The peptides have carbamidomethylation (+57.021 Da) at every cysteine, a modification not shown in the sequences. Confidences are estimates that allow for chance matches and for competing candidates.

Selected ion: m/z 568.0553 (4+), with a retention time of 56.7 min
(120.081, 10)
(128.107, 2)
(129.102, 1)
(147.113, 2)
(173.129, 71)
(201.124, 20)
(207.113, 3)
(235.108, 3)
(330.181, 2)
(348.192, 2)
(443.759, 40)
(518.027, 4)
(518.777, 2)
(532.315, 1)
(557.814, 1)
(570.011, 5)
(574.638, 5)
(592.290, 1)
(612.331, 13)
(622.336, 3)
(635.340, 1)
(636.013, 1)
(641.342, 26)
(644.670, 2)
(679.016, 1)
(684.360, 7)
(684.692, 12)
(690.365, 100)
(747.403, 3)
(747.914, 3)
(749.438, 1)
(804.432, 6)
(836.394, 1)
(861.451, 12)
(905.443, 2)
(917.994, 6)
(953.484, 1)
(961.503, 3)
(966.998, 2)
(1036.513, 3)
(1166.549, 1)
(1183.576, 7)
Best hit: SIFSLNNLHELDLRENNLK (0.99)
Modifications: none | Chemical formula: C99H161N29O32 | Mass error: +2.6 ppm | Share of listed intensity explained: 85% | Bonds covered: 10 of 18 | Order not shown by the fragments: S1-I2, L8-H9, L11-D12, L13-L18
Ions assigned: Imm-F at 120.081, y1-H2O at 129.102, y1 at 147.113, a2 at 173.129, b2 at 201.124, int FS-CO at 207.113, int FS at 235.108, b3-H2O at 330.181, b3 at 348.192, y7 2+ at 443.759, y17 4+ at 518.027, y9 2+ at 557.814, y14 3+ at 574.638, y15 3+ at 612.331, y10 2+ at 622.336, y16 3+ at 641.342, y17 3+ at 690.365, y12 2+ at 747.403, y13 2+ at 804.432, y14 2+ at 861.451, y15 2+ at 917.994, y16 2+ at 961.503

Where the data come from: The analysed material came from Homo sapiens. The fragmentation method was HCD.